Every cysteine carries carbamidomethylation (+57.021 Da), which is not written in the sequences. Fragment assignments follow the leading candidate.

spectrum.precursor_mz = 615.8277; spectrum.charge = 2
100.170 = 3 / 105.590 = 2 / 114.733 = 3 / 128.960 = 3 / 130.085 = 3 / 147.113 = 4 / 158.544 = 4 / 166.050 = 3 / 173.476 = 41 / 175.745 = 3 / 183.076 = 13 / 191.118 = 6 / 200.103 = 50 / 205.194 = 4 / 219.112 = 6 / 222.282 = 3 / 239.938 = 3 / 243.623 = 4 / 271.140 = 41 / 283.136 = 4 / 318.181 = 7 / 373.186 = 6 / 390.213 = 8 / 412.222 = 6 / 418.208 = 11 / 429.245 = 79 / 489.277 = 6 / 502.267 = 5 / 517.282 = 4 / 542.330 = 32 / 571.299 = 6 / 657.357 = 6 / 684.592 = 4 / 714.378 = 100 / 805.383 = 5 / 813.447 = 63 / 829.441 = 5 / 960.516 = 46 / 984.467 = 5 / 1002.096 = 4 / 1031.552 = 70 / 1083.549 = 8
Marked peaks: 714.378 y(7), 429.245 y(4), 1031.552 y(10), 813.447 y(8), 200.103 b(2), 960.516 y(9), 271.140 b(3), 542.330 y(5), 183.076 b(2)-NH3, 418.208 b(4), 390.213 a(4), 318.181 int. AFV, 657.357 y(6), 191.118 int. AF-CO, 219.112 int. AF, 571.299 y(11)-H2O²⁺, 412.222 y(4)-NH3, 517.282 b(5), 147.113 y(1), 130.085 y(1)-NH3
Best candidate: AQAFVGDIPNAK
Posterior probability: 99%
Could also be: none
Molecular formula: C55H87N15O17
Theoretical neutral mass: 1229.6404 Da
Cleavages seen: 8 of 11
Species: Schizosaccharomyces japonicus
Measured neutral mass: 1229.641 Da

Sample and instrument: Sampled organism(s): Schizosaccharomyces japonicus. The study asks which proteins stably or transiently associate with the nuclear poly(A)-binding protein Pab2 in fission yeast Schizosaccharomyces japonicus, as part of work on Pab2's role in centromeric heterochromatin. Biotinylated proteins from a strain expressing Pab2-TurboID were compared with those from the untagged parental strain. Sample conditions: material: vegetative cells; genotype: Pab2-TurboID fusion; treatment: bait: Pab2-TurboID proximity labeling; extract: streptavidin enrichment of biotinylated proteins. The digestion used trypsin. Instrument = Orbitrap Fusion; fragmentation = HCD.